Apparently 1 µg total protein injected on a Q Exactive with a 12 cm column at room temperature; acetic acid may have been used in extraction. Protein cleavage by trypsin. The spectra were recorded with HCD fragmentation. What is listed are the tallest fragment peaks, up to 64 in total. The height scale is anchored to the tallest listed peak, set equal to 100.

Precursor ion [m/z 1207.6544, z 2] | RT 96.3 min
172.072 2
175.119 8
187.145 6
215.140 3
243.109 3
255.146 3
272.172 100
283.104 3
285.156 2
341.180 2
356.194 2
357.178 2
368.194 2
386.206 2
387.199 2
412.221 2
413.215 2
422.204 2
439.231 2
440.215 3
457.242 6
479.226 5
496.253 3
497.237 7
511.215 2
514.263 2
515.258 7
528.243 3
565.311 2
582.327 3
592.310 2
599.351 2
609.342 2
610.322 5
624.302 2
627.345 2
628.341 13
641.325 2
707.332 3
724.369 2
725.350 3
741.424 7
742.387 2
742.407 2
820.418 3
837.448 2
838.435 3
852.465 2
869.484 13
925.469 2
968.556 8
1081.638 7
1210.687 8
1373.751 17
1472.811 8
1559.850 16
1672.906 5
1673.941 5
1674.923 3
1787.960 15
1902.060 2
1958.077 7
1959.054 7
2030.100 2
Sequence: TLGNAGIDLSVYELVQLIQDPR
Estimated confidence: 0.50
Not ruled out: TLGNAGIDLSVYELVQIIQDPR (0.50)
I/L variants: identical fragment masses.
Precursor neutral mass: 2413.294 Da
Matched peaks, assuming the first: 272.172 [y2]; 1373.751 [y11]; 1559.850 [y13]; 1787.960 [y15]; 869.484 [y7]; 628.341 [y5]; 1472.811 [y12]; 968.556 [y8]; 175.119 [y1]; 1210.687 [y10]; 515.258 [y4]; 497.237 [b6-NH3]; 1958.077 [y17]; 741.424 [y6]; 1081.638 [y9]; 187.145 [a2]; 457.242 [b5]; 610.322 [b7-NH3]; 215.140 [b2]; 725.350 [b8-NH3]; 838.435 [b9-NH3]; 255.146 [y2-NH3]; 496.253 [b6-H2O]; 440.215 [b5-NH3]; 243.109 [int GNA]; 514.263 [b6]; 368.194 [b4-H2O]; 837.448 [b9-H2O]; 439.231 [b5-H2O]; 724.369 [b8-H2O]; 387.199 [y3]; 627.345 [b7]; 357.178 [int IQD]; 386.206 [b4]; 609.342 [b7-H2O]; 599.351 [a7]; 925.469 [b10-NH3]; 356.194 [int LGNA]; 852.465 [y7-NH3]; 285.156 [int LGN]; 172.072 [int GN]